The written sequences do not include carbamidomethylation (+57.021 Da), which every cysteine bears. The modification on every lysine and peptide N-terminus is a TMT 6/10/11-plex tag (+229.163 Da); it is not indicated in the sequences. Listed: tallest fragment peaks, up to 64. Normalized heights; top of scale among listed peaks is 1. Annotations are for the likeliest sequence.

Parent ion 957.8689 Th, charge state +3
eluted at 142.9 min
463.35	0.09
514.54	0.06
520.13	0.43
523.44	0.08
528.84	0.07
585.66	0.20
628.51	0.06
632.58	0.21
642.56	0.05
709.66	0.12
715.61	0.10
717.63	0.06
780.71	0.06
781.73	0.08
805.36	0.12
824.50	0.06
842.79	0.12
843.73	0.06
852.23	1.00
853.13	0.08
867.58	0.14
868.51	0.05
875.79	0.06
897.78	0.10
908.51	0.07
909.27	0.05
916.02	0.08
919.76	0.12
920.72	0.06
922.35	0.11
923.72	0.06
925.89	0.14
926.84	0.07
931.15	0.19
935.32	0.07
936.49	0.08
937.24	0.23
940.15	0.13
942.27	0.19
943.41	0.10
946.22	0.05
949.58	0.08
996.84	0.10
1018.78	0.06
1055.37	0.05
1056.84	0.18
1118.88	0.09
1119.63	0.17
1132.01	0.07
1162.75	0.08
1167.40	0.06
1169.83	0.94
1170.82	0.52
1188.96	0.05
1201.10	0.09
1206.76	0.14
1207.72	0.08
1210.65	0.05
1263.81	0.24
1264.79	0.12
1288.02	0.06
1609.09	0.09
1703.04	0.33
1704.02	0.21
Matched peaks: 523.44 y2, 709.66 y4, 780.71 y5, 867.58 y6, 1206.76 y9, 1263.81 y10, 632.58 y10^2, 717.63 y12^2, 1703.04 y15, 852.23 y15^2, 908.51 y16^2, 514.54 b4, 642.56 b5, 1056.84 b9, 1169.83 b10, 585.66 b10^2, 1609.09 b15, 805.36 b15^2, 715.61 a6, 868.51 y6 isotope, 1170.82 b10 isotope, 1207.72 y9 isotope, 1264.79 y10 isotope, 1704.02 y15 isotope
Assignment: AGGVQTVTLIPGDGIGPEISASVM(ox)K
Chance of being right: 99%
Calculated monoisotopic mass: 2870.5829 Da
Precursor error: +0.7 ppm
Source protein: Isocitrate dehydrogenase [NAD] subunit alpha, mitochondrial (Idh3a, Q9D6R2)
Position in protein: 28-52
Organism: Mus musculus
Precursor neutral mass: 2870.585 Da
Cleavage: one end was not made by the enzyme

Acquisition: The sample was taken from Mus musculus. Protease used: trypsin. MS/MS on Orbitrap Fusion, fragmentation by CID. Fragments were measured at unit resolution, so match them within 0.5 m/z.